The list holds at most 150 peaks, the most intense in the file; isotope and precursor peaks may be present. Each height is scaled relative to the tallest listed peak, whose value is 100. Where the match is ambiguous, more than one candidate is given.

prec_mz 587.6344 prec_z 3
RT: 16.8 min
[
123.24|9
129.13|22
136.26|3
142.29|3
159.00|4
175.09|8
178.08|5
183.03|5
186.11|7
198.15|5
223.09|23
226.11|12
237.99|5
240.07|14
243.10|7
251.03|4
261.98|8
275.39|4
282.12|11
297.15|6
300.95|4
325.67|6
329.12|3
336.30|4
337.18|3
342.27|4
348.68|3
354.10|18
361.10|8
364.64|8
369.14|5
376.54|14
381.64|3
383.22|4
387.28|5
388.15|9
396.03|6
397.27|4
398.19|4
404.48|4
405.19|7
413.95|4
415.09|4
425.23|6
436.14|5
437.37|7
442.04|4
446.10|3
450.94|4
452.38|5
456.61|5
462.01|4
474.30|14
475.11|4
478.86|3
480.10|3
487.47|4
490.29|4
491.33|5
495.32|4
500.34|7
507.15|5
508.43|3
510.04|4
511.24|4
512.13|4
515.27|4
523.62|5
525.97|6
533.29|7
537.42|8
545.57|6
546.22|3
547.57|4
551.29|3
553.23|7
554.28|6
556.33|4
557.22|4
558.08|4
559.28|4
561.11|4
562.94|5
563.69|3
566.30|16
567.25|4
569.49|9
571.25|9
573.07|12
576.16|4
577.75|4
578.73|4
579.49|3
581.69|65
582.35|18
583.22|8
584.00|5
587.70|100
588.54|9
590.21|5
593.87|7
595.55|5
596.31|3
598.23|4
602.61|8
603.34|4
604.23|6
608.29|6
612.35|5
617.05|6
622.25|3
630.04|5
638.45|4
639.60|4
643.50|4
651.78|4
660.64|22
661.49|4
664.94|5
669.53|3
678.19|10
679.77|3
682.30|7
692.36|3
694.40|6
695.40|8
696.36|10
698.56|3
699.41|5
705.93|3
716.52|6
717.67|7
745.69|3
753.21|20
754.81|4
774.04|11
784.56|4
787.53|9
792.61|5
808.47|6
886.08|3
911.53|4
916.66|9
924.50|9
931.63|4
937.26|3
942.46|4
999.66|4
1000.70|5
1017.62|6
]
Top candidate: QQNASSKTEANQLSVR
Conf.: 99%
Modified residues: none; Calculated mass: 1759.8813 Da; Bond coverage: 11 of 15; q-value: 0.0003; Residues whose order the peaks leave open: N3-A4, S6-K7, S14-V15
Peak annotations: 581.69 [p-H2O+++] | 129.13 [b2++] | 660.64 [y12++] | 753.21 [y14++] | 474.30 [y4] | 916.66 [y8] | 787.53 [y7] | 175.09 [y1] | 361.10 [y3] | 602.61 [y5] | 1017.62 [y9] | 425.23 [b4-NH3] | 716.52 [y6] | 617.05 [y11++] | 523.62 [b10++] | 475.11 [y4 isotope]

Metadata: Taxon: Methylorubrum extorquens PA1. Recorded for this sample: strain: PA1; material: bacterial cells. Enzyme: trypsin. Fragment spectra were generated by HCD and measured on Orbitrap Fusion. Fragment tolerance: 0.5 m/z.